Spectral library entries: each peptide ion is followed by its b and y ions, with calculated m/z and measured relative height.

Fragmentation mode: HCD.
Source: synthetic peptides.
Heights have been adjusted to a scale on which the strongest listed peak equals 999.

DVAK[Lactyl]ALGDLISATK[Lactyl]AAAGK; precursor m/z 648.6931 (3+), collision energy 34
147.113 133 y1
204.134 198 y2
215.103 283 b2
275.171 279 y3
286.140 234 b3
346.208 254 y4
359.708 136 y7(2+)
395.227 46 y8(2+)
417.246 327 y5
486.256 263 b4
557.293 396 b5
617.362 221 y6
670.377 258 b6
718.409 444 y7
789.446 259 y8
842.425 326 b8
876.479 999 y9
955.509 186 b9
989.563 127 y10

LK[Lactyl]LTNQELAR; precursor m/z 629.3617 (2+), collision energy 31
175.119 287 y1
246.156 67 y2
314.207 619 b2
359.240 63 y3
427.292 121 b3
450.245 2 b7(2+)
488.283 83 y4
528.339 13 b4
542.306 49 b9(2+)
572.820 41 y9(2+)
616.341 70 y5
642.382 27 b5
730.384 162 y6
770.441 9 b6
831.432 530 y7
899.483 8 b7
944.516 999 y8
1012.567 2 b8
1144.632 79 y9

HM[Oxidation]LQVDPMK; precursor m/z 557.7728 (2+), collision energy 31
147.113 782 y1
263.626 19 b4(2+)
278.153 135 y2
285.102 381 b2
359.184 12 y6(2+)
370.673 5 b6(2+)
375.206 999 y3
398.186 113 b3
419.200 56 b7(2+)
490.233 85 y4
589.301 25 y5
717.360 59 y6
740.340 530 b6
830.444 272 y7
968.433 93 b8
977.479 188 y8

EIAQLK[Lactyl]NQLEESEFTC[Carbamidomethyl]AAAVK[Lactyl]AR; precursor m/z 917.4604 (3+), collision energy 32
175.119 493 y1
243.134 269 b2
246.156 316 y2
314.171 139 b3
378.219 31 b6(2+)
435.240 124 b7(2+)
442.230 352 b4
446.272 999 y3
545.341 516 y4
555.314 220 b5
555.811 78 b9(2+)
583.803 57 y10(2+)
616.378 799 y5
620.333 88 b10(2+)
684.854 45 b11(2+)
687.415 980 y6
728.370 83 b12(2+)
755.430 383 b6
758.452 734 y7
820.883 42 y14(2+)
866.425 131 b14(2+)
869.473 69 b7
916.949 41 b15(2+)
997.531 297 b8
1019.530 29 y9
1068.002 20 b18(2+)
1110.615 109 b9
1166.599 58 y10
1219.105 21 y20(2+)
1239.658 31 b10
1368.701 214 b11

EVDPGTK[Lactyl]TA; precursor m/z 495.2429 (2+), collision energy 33
191.103 999 y2
229.118 221 b2
344.145 63 b3
391.219 147 y3
441.198 382 b4
498.219 55 b5
599.267 67 b6
646.341 298 y6
761.368 93 y7
799.383 212 b7

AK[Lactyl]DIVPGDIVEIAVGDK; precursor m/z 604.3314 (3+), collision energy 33
147.113 218 y1
262.140 74 y2
272.160 217 b2
319.161 426 y3
387.187 676 b3
418.230 425 y4
472.277 230 y9(2+)
489.267 481 y5
500.271 641 b4
599.340 801 b5
602.351 443 y6
606.827 157 y12(2+)
731.393 999 y7
830.462 793 y8
868.441 300 b8
943.546 69 y9
981.525 193 b9
1115.594 187 y11

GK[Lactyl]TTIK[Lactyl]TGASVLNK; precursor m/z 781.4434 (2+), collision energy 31
147.113 594 y1
258.145 982 b2
261.156 165 y2
359.193 788 b3
374.240 323 y3
395.227 62 y8(2+)
460.240 518 b4
466.258 113 b8(2+)
473.308 64 y4
501.777 81 b9(2+)
545.293 321 b10(2+)
551.827 106 y10(2+)
560.340 274 y5
573.324 176 b5
631.377 35 y6
651.369 79 b12(2+)
688.399 597 y7
789.446 999 y8
874.488 23 b7
989.563 569 y9
1102.647 454 y10
1203.694 386 y11
1304.742 628 y12